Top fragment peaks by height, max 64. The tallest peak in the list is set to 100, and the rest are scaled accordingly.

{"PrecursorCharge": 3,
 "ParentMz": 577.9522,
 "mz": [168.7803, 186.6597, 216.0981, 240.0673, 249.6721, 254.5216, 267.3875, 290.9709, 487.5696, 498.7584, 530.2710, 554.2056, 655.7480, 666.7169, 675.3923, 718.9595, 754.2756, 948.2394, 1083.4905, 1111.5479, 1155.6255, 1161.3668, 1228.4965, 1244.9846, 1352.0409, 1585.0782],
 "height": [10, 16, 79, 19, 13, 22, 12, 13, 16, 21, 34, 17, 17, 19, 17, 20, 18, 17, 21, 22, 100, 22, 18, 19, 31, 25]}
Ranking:
#1 SQESQLPEESKPASSK (tentative, 60%)
Measured neutral mass: 1730.835 Da
Peak labels:
  216.0981 b2
  530.2710 y10^2+

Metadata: The biological material was derived from Mus musculus. The study identifies RNA sequence elements in mouse 3′ UTRs that direct transcripts to neurites, using a massively parallel reporter assay in neuronal cell lines. Proteins binding the identified localization elements were found by pull-down with desthiobiotinylated RNA probes from lysates of differentiated CAD or N2a cells, followed by LC-MS/MS. Sample conditions: material: RNA pull-down eluate from differentiated neuronal cell lysate; extract: desthiobiotinylated RNA affinity purification. Protease used: trypsin. These spectra were measured on Q Exactive HF. Fragment peaks have been charge-reduced to 1+ wherever their charge could be determined.